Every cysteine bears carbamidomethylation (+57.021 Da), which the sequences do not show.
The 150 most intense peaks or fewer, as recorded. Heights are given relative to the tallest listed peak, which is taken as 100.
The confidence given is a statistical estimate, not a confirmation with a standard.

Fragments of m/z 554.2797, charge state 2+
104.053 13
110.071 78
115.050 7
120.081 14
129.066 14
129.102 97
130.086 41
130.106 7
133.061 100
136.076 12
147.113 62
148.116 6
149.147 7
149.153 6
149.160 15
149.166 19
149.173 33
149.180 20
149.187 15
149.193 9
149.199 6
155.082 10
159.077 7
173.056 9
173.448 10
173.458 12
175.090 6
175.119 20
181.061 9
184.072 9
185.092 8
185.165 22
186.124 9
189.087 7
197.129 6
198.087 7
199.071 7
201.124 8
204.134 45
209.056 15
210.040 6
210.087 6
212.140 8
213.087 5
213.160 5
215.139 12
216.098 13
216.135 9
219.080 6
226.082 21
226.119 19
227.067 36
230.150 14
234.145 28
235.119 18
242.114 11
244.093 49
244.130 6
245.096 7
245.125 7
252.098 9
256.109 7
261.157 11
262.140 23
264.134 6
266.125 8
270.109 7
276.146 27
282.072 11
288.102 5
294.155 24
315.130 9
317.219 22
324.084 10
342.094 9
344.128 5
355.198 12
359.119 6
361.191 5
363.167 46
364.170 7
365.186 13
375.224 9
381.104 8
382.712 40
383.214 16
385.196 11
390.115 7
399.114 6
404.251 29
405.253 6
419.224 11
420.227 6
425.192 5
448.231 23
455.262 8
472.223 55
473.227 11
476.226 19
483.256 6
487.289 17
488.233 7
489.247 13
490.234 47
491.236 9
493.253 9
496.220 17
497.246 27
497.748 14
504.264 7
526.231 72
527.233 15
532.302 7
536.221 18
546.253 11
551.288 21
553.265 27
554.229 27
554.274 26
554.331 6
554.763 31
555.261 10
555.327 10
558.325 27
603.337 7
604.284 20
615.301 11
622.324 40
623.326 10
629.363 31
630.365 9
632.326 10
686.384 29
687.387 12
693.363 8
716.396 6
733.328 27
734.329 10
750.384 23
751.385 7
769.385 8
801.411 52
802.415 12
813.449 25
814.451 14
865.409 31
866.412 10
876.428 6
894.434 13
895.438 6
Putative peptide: [Gln->pyro-Glu]-QNLHQEIDK [probable, 90%]
Molecular formula: C47H74N14O17
Theoretical neutral mass: 1106.5356 Da
Bond coverage: 7 of 8
Measured neutral mass: 1106.545 Da
Ions assigned:
147.113 y1
262.140 y2
375.224 y3
504.264 y4
632.326 y5
769.385 y6
385.196 y6^2
226.082 b2
476.226 b4
604.284 b5
733.328 b6
129.102 y1-18
130.086 y1-17
244.130 y2-18
615.301 y5-17
209.056 b2-17
198.087 a2
448.231 a4
554.274 p^2
493.253 NLHQ internal
110.071 imm(H)
130.106 y1-18+i
148.116 y1+i
734.329 b6+i
Further peaks fit a co-eluting peptide: GVHPSPLSANK, 2+, precursor 553.80. Ions: y2 261.157, b3 294.155, y4 419.224, y6 629.363, y7 716.396, y8 813.449

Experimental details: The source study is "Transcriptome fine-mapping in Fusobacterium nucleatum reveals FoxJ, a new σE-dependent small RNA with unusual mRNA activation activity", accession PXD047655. The origin of the sample is Fusobacterium nucleatum subsp. nucleatum ATCC 23726. Conditions of this sample: strain: ATCC 23726; material: cells; genome: NZ_CP028109.1. Proteins were digested with trypsin. Precursors were fragmented using HCD; instrument: Orbitrap Fusion.